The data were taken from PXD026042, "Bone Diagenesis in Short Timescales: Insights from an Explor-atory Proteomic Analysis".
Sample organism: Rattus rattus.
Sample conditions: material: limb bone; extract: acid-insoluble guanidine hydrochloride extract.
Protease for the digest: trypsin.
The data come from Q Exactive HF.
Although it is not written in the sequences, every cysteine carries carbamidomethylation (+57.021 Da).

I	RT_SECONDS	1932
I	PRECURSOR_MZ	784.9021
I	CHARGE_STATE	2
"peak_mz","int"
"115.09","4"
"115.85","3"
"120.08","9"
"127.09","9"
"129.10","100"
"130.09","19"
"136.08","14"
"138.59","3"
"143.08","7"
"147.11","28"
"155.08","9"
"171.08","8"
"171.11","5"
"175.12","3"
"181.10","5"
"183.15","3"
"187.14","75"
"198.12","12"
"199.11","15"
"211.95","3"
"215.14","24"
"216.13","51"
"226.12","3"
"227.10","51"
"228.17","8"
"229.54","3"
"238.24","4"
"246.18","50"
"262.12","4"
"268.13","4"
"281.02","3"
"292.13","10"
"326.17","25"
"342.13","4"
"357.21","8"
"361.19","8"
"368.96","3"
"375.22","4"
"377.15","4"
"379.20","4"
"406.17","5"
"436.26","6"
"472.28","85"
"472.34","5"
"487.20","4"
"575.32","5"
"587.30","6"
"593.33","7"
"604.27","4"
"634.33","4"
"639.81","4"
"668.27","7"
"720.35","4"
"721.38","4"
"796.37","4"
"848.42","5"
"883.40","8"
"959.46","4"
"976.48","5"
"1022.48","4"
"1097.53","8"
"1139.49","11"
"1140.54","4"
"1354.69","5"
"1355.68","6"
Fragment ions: 129.10 [y1-H2O], 472.28 [y4], 187.14 [a2], 216.13 [internal SK], 227.10 [internal PE], 246.18 [y2], 147.11 [y1], 326.17 [internal PEV], 215.14 [b2], 130.09 [y1-NH3], 199.11 [internal PE-CO], 136.08 [imm(Y)], 198.12 [internal SK-H2O], 292.13 [internal YQ], 120.08 [imm(F)], 361.19 [internal SKY-H2O], 357.21 [y3-H2O], 228.17 [y2-H2O], 1097.53 [b9], 593.33 [b5], 587.30 [y5], 976.48 [y8], 848.42 [y7], 575.32 [b5-H2O], 1354.69 [y11], 406.17 [internal YQN], 634.33 [y10²⁺], 262.12 [internal NF], 342.13 [internal DPE], 375.22 [y3], 721.38 [b6], 959.46 [y8-NH3], 379.20 [internal SKY]
Putative IDs:
1) TLSKYQNFDPEVK, probability 0.99
Elemental formula: C71H109N17O23
Calculated monoisotopic mass: 1567.7882 Da
Precursor mass error: +0.9 ppm
Explained intensity: 81%
Bonds covered: 9 of 12
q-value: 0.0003
Source protein: Prothrombin (F2, P18292)
Order taken from the database: T1-L2, K4-Y5, N7-F8